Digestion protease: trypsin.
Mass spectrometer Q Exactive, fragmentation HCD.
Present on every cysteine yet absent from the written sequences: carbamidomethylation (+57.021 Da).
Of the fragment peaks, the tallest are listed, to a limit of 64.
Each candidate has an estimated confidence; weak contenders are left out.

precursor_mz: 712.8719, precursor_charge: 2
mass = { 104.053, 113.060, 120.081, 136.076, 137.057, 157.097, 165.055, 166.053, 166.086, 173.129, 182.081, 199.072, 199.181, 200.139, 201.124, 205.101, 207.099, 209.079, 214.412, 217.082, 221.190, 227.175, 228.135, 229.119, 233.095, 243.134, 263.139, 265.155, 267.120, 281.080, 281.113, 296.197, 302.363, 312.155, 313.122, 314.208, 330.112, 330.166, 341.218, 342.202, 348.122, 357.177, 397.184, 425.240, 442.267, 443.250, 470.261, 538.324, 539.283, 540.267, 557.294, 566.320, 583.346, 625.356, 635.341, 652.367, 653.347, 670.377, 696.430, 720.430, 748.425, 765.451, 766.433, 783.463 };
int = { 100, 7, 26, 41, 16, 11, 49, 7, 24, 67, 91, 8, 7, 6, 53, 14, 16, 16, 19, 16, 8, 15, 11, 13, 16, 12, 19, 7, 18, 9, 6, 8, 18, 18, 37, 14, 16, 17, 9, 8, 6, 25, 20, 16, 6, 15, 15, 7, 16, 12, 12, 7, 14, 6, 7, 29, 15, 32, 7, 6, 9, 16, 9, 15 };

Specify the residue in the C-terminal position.
Tyrosine, i.e. Y.

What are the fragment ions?
immonium M	104.053
immonium Y	136.076
a2+	173.129
y1+	182.081
DT-H2O internal	199.072
IL-CO internal	199.181
NI-CO internal	200.139
b2+	201.124
TM-CO internal	205.101
DT internal	217.082
IL internal	227.175
NI internal	228.135
LD internal	229.119
TM internal	233.095
LE internal	243.134
b3-H2O+	296.197
LDT-H2O internal	312.155
y2+	313.122
b3+	314.208
DTM-H2O internal	330.112
LDT internal	330.166
NIL internal	341.218
LLD internal	342.202
DTM internal	348.122
LEN internal	357.177
b4-H2O+	425.240
b4+	443.250
ILEN internal	470.261
b5-H2O+	539.283
b5-NH3+	540.267
b5+	557.294
b6-H2O+	652.367
b6-NH3+	653.347
b6+	670.377
b7-H2O+	765.451
b7-NH3+	766.433
b7+	783.463

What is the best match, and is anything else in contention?
SILENILLDTMY, probability 99%

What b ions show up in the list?
b2, b3, b4, b5, b6 and b7.

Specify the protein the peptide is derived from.
ATP-dependent Clp protease ATP-binding subunit ClpX (clpX, Q5ZUE0), residues 372 to 383.

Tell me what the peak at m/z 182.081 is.
m/z 182.081 is identified as y1+, representing the last residue (Y), charge 1+.